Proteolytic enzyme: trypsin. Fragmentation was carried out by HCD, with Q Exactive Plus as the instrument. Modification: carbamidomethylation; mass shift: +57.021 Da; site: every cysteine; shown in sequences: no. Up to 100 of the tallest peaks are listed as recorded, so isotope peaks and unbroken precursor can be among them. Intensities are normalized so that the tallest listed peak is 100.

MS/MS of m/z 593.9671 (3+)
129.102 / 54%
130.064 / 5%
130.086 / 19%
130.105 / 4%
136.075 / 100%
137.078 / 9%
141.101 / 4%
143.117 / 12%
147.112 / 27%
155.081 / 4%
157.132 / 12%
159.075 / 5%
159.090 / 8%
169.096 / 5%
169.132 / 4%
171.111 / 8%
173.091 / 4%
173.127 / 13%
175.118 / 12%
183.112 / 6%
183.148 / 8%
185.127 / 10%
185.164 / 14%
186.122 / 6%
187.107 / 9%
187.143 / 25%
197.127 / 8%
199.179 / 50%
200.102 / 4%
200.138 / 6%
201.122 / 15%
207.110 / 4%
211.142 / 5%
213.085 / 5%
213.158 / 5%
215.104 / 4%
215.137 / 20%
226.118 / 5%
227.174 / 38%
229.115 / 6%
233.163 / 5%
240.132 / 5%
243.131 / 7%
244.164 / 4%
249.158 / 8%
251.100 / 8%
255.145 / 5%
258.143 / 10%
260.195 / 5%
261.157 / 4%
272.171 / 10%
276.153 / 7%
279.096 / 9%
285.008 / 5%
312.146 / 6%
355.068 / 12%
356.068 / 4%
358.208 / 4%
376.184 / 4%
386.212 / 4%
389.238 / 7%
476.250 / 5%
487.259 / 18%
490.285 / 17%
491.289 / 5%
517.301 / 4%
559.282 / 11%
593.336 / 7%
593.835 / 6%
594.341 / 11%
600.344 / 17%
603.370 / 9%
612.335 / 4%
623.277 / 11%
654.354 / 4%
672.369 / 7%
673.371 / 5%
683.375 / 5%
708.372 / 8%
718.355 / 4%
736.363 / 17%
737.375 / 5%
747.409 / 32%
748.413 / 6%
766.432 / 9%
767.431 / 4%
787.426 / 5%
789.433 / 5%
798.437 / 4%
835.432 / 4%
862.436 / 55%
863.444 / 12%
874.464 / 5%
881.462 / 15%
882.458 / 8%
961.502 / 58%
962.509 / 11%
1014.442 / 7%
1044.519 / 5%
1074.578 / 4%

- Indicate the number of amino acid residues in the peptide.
  Peptide length = 14 residues.

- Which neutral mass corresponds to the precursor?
  M = (m/z − 1.00728) × 3 = 1778.879 Da.

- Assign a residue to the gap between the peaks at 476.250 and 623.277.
  The spacing of 147.027 matches methionine (M) with oxidation, whose residue mass is 147.035.

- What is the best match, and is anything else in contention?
  KAFEM[+15.9949]LYDYITLEK
Chance of being right: 0.99

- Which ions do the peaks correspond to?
  129.102 (y1-H2O), 130.086 (y1-NH3), 130.105 (y1-H2O iso1), 136.075 (imm Y), 137.078 (imm Y iso1), 147.112 (y1), 183.112 (b2-NH3), 200.138 (b2), 258.143 (y2-H2O), 276.153 (y2), 312.146 (b5++), 389.238 (y3), 476.250 (b4), 490.285 (y4), 491.289 (y4 iso1), 559.282 (b5-CH4SO), 603.370 (y5), 623.277 (b5), 672.369 (b6-CH4SO), 673.371 (b6-CH4SO iso1), 708.372 (a6), 718.355 (b6-H2O), 736.363 (b6), 766.432 (y6), 767.431 (y6 iso1), 835.432 (b7-CH4SO), 881.462 (y7), 882.458 (y7 iso1), 1014.442 (b8), 1044.519 (y8)

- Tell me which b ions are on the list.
  b2, b4, b5, b6 and b8.